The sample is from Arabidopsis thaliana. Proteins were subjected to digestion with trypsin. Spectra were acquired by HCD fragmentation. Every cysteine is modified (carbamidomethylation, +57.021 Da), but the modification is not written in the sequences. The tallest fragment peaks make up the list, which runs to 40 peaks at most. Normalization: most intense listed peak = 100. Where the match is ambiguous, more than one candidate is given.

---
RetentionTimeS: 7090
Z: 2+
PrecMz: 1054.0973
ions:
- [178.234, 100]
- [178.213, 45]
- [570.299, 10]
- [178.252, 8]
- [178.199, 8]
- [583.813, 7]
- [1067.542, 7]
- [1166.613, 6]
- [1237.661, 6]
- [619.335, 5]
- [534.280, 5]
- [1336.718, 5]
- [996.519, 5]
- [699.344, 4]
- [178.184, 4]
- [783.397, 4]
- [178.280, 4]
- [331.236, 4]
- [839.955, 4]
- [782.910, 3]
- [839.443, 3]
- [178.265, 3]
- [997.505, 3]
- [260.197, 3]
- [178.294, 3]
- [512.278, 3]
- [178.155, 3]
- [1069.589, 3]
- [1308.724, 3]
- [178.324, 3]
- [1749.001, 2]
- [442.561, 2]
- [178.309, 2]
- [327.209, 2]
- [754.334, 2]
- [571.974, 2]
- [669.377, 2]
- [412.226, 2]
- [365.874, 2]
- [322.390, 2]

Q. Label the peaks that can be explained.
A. y2 at 260.197; y3 at 331.236; b5 at 570.299; b6 at 699.344; b9 at 996.519; b10 at 1067.542; b10^2+ at 534.280; b11 at 1166.613; b11^2+ at 583.813; b12 at 1237.661; b12^2+ at 619.335; b13 at 1336.718; b15^2+ at 782.910; b16^2+ at 839.443; a13 at 1308.724

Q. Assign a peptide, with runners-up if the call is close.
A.
* RNLADEPSLAVAVNNLVALK (very high)